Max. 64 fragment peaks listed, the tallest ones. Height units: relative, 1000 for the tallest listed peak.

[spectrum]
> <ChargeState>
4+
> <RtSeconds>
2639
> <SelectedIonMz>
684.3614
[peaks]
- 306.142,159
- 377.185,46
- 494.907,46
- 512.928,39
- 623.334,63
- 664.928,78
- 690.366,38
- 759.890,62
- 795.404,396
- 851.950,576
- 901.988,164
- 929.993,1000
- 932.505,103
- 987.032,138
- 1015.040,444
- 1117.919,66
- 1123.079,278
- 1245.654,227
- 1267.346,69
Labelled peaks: 1245.654 y11+, 623.334 y11++, 759.890 y13++ +C[+57.0215]I, 795.404 y14++ +A, 851.950 y15++ +I, 929.993 y17++ +GV, 1015.040 y19++ +GL, 1123.079 y21++ +SE, 306.142 b3+ +AAY, 377.185 b4+ +A
Plausible peptides:
1) AAYALSEGLGVIAC[+57.0215]IGEKLEEREAGK, probability 90%
PTMs: carbamidomethylation on C14
Monoisotopic mass: 2733.4007 Da
Precursor mass error: +5.8 ppm
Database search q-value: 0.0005
Protein's organism: Arabidopsis thaliana
Order not shown by the fragments: A1-Y3, S6-E7, G8-L9, G10-V11, C14-I15, G16-K26

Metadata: The analysed material came from Arabidopsis thaliana. Sample details: strain: Col-0; time: 2.5 weeks growth; medium: soil, 16 hour photoperiod. The proteins had been digested by trypsin. Mass spectrometer: Q Exactive.